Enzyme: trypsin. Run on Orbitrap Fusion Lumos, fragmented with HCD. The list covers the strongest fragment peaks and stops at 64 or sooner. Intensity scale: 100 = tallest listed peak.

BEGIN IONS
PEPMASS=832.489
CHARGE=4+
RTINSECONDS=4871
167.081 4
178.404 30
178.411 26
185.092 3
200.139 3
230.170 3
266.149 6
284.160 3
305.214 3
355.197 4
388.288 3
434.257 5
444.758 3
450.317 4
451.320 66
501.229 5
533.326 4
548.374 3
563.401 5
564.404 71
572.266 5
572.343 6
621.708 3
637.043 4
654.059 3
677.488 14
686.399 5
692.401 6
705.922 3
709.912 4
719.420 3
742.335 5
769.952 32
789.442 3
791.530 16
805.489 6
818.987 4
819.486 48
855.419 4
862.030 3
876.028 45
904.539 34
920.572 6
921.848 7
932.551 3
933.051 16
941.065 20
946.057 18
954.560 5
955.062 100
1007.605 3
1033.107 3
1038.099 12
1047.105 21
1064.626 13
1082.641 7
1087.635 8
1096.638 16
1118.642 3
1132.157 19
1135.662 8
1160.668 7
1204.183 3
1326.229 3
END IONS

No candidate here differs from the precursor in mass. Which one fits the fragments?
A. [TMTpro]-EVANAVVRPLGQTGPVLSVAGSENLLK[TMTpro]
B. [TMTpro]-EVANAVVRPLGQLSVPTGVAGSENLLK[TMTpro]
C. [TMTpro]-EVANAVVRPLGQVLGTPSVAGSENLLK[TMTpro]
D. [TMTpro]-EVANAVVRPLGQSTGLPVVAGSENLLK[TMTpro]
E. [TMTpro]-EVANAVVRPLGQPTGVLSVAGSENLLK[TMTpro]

Which one? C, [TMTpro]-EVANAVVRPLGQVLGTPSVAGSENLLK[TMTpro].

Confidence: 99%
Ions assigned:
167.081: PS-H2O internal
185.092: PS internal
266.149: PSV-H2O internal
284.160: PSV internal
305.214: tag ion
355.197: PSVA internal
434.257: b1+
451.320: y1+
533.326: b2+
564.404: y2+
572.343: b8++
677.488: y3+
705.922: b11++
709.912: y11++
769.952: b12++
789.442: b5+
791.530: y4+
819.486: b13++
876.028: b14++
904.539: b15++
920.572: y5+
946.057: b16-H2O++
955.062: b16++
1007.605: y6+
1038.099: b18-H2O++
1047.105: b18++
1064.626: y7+
1087.635: b19-H2O++
1096.638: b19++
1118.642: y8-NH3+
1132.157: b20++
1135.662: y8+
1160.668: b21++
1204.183: b22++